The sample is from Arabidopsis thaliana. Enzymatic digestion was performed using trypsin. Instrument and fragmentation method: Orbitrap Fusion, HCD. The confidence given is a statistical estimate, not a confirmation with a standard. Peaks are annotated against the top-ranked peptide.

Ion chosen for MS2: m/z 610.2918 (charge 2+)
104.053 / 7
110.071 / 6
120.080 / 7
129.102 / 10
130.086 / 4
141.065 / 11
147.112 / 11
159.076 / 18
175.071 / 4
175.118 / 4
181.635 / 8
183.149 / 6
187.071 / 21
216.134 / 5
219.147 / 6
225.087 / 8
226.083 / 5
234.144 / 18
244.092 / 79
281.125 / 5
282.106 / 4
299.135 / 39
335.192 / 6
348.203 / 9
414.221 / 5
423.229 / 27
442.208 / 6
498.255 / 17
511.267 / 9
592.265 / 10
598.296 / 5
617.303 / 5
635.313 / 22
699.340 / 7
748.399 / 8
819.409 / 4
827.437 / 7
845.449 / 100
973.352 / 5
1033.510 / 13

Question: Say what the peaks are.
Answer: 104.053 immonium M, 110.071 immonium H, 129.102 y1-H2O+, 130.086 y1-NH3+, 147.112 y1+, 159.076 a2+, 187.071 b2+, 226.083 b3-H2O+, 244.092 b3+, 335.192 y3+, 348.203 int. PLH, 414.221 y7-H2O++, 423.229 y7++, 498.255 y4+, 511.267 int. PLHY, 598.296 int. PLHYS, 617.303 y5-H2O+, 635.313 y5+, 699.340 int. PLHYST, 748.399 y6+, 827.437 y7-H2O+, 845.449 y7+, 1033.510 y9+

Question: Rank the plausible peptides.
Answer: GEGMPLHYSTK (highly likely, 95%)

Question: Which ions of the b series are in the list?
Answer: b2 and b3.

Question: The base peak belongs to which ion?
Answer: The peak at m/z 845.449 is y7+: the last 7 residues (PLHYSTK), charge 1+.

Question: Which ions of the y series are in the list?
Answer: y1, y3, y4, y5, y6, y7 and y9.